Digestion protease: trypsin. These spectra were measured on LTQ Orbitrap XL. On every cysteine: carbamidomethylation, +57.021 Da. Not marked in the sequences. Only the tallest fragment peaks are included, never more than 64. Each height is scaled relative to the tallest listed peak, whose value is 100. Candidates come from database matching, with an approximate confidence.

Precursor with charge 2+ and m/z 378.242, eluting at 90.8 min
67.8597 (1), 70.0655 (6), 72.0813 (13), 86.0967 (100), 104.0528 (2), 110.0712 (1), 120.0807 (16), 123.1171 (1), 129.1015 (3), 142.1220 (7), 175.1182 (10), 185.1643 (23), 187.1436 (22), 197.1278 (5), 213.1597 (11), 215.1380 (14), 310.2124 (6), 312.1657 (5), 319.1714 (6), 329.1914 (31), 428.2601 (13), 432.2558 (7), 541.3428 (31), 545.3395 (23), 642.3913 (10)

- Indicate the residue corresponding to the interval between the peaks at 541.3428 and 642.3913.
  Observed 101.0485, residue mass 101.0477, matched to threonine (T).

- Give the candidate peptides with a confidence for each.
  {"LTLVPGR": "secure, 99%"}

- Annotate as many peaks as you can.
  * 70.07 = P immonium
* 72.08 = V immonium
* 86.10 = L/I immonium
* 175.12 = y(1)
* 185.16 = internal LV-CO
* 187.14 = a(2)
* 197.13 = b(2)-H2O
* 213.16 = internal LV
* 215.14 = b(2)
* 310.21 = b(3)-H2O
* 312.17 = y(3)-NH3
* 329.19 = y(3)
* 428.26 = y(4)
* 541.34 = y(5)
* 642.39 = y(6)

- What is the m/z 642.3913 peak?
  The peak at m/z 642.3913 is y(6): the last 6 residues (TLVPGR), charge 1+.

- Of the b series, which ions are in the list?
  b2.

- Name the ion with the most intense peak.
  Assignment for m/z 86.0967: L/I immonium, i.e. the immonium ion of leucine or isoleucine.

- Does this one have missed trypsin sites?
  Missed sites: 0.